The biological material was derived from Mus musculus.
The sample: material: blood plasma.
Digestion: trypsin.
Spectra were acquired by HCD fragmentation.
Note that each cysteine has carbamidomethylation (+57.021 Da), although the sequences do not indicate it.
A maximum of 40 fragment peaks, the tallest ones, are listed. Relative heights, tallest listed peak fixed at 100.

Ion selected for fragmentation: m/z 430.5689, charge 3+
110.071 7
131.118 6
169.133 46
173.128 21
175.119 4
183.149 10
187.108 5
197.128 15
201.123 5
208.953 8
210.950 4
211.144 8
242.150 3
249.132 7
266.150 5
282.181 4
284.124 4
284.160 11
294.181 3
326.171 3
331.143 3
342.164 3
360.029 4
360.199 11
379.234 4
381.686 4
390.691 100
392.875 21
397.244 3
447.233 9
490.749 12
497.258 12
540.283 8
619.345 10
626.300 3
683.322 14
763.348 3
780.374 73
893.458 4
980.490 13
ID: LPVSLPGEHGQR
ID confidence: 99%
Mass error: -3.0 ppm | Intensity explained: 90% | Measured neutral mass: 1288.685 Da | Termini: one end was not made by the enzyme | Stretches of unproven order: G10-Q11
Annotated peaks:
imm. H 110.071
internal PV-CO 169.133
internal SL-CO 173.128
y1 175.119
a2 183.149
internal VS 187.108
internal PV 197.128
internal SL 201.123
b2 211.144
y4²⁺ 249.132
internal PVS-H2O 266.150
internal PGE 284.124
internal PVS 284.160
y6²⁺ 342.164
y3 360.199
b4-H2O 379.234
y7-H2O²⁺ 381.686
y7²⁺ 390.691
y11³⁺ 392.875
b4 397.244
y8²⁺ 447.233
y9²⁺ 490.749
y4 497.258
y10²⁺ 540.283
y5 626.300
y6 683.322
y7-NH3 763.348
y7 780.374
y8 893.458
y9 980.490